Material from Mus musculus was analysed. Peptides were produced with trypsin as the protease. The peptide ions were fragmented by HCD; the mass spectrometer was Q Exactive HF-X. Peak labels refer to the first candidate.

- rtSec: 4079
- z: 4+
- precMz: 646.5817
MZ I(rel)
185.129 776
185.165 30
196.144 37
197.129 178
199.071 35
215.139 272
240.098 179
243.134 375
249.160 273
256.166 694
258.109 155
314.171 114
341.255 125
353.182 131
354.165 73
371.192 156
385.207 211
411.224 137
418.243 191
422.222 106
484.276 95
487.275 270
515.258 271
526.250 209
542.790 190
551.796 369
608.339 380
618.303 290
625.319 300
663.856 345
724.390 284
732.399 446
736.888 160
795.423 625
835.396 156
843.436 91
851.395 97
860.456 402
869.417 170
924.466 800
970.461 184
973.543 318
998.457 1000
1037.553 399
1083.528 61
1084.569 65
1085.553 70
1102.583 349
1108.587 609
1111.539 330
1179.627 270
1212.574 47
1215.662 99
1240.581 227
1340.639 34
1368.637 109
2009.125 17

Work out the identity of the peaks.
- 998.457: b8
- 732.399: y6
- 860.456: y7
- 608.339: y10^2
- 243.134: int(EL)
- 551.796: y9^2
- 1102.583: y9
- 663.856: y11-NH3^2
- 1111.539: b9
- 973.543: y8
- 249.160: a2
- 215.139: int(EL-CO)
- 487.275: y8^2
- 1240.581: b10
- 418.243: y3
- 542.790: y9-H2O^2
- 970.461: a8
- 240.098: int(EQ-H2O)
- 869.417: b7
- 736.888: y12^2
- 371.192: int(LEQ)
- 258.109: int(EQ)
- 353.182: int(LEQ-H2O)
- 1368.637: b11
- 422.222: y7-NH3^2
- 1215.662: y10
- 851.395: b7-H2O
- 484.276: int(LEQI)
- 843.436: y7-NH3
- 1085.553: y9-NH3
- 1084.569: y9-H2O
- 1083.528: b18^2
- 1340.639: a11

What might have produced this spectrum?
{"YLDRFSSELEQIELQNSIKDR": "99%"}
Probable second peptide in the scan: IAALEAVVDYTK, 2+, precursor 646.86. Ions: b2 185.129, b3 256.166, y3 411.224, y4 526.250, y5 625.319, y6 724.390, y7 795.423, y8 924.466, y9 1037.553, y10 1108.587, y11 1179.627